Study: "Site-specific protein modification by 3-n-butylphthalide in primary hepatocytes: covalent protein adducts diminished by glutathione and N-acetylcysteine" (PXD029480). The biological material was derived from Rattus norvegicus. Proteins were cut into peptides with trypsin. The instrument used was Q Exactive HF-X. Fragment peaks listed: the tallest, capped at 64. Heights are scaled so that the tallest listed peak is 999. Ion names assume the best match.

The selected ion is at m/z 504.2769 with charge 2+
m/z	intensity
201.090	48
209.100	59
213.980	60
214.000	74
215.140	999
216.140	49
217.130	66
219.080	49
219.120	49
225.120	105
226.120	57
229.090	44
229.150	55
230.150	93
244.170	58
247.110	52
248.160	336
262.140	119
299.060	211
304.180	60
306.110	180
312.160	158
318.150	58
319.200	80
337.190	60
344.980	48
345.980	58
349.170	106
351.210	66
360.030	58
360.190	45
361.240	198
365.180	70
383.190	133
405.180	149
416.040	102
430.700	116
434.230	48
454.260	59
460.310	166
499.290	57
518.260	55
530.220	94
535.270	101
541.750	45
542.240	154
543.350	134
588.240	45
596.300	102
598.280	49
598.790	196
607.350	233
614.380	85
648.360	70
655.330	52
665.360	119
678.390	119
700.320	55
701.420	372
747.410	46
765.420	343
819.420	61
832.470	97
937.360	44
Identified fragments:
248.160: y2+
361.240: y3+
460.310: y4+
607.350: y5+
304.180: y5++
678.390: y6+
765.420: y7+
230.150: y2-H2O+
543.350: y5-CH4SO+
701.420: y7-CH4SO+
747.410: y7-H2O+
225.120: b2-H2O+
312.160: b3-H2O+
383.190: b4-H2O+
530.220: b5-H2O+
215.140: a2+
219.080: int(AM(ox))
247.110: int(M(ox)V)
306.110: int(SAM(ox))
318.150: int(AM(ox)V)
405.180: int(SAM(ox)V)
Leading candidate: EISAM(ox)VLTK
How sure: 0.99
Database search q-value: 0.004 | Taxon: Rattus norvegicus | Peptide ends: one end was not made by the enzyme